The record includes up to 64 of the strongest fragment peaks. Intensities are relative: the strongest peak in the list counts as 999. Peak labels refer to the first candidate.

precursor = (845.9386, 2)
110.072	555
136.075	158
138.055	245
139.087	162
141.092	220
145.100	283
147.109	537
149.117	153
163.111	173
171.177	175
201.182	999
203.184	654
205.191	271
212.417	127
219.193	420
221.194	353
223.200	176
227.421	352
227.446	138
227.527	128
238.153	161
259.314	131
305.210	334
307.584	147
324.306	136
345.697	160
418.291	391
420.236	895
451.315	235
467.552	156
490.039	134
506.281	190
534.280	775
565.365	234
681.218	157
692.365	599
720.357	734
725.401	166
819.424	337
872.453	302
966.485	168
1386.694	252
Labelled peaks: 451.315 [y1 +K(itraq8)]; 565.365 [y3 +GG]; 872.453 [y5 +FC(cam)]; 420.236 [b1 +(itraq8)-D]; 534.280 [b2 +N]; 720.357 [b3 +W]; 819.424 [b4 +V]; 966.485 [b5 +F]; 506.281 [a2]; 692.365 [a3]; 305.210 [intact tag]
Possible sequences: {"(itraq8)-DNWVFC(cam)GGK(itraq8)": "99%"}
Modifications: an iTRAQ 8-plex tag on the N-terminus, carbamidomethylation on C6 and an iTRAQ 8-plex tag on K9
Chemical formula: C62[13C]14H115N19[15N]2O20S
Mass error: -7.8 ppm
Observed mass: 1689.863 Da

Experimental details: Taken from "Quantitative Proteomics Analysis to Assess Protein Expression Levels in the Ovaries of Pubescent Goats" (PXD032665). Sample source (organism): Capra hircus. Conditions of this sample: strain: Anhui white goat; material: ovary; itraq mix: prepubertal and pubertal ovaries. The proteins were cleaved with trypsin. Recorded on Q Exactive HF.